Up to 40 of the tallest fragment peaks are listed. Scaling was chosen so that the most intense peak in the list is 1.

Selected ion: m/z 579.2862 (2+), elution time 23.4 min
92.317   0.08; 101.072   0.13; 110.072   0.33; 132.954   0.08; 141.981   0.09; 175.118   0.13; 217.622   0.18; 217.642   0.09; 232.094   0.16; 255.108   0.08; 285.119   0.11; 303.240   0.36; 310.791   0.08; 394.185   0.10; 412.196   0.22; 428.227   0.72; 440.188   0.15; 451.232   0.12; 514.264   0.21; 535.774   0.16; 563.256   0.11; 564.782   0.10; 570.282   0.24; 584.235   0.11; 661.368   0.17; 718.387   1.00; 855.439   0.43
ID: SGSAHGSGK[Propionyl]SAR (0.85); or something unlisted (0.15)
Formula: C45H76N18O18 | Monoisotopic mass: 1156.5585 Da | Precursor error: -0.6 ppm | Intensity explained: 68% | Cleavages seen: 7 of 11 | Precursor neutral mass: 1156.558 Da
Marked peaks: Imm-H at 110.072, y1 at 175.118, b3 at 232.094, b4-H2O at 285.119, a5 at 412.196, y8++ at 428.227, b5 at 440.188, y11++ at 535.774, precursor-H2O++ at 570.282, b7 at 584.235, y6 at 661.368, y7 at 718.387, y8 at 855.439

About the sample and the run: The sample originates from Homo sapiens. The sample: strain: U2OS; material: cells (histone gel bands from total extract). Digested with trypsin. Peptides were fragmented with HCD and the spectra were recorded on Q Exactive HF.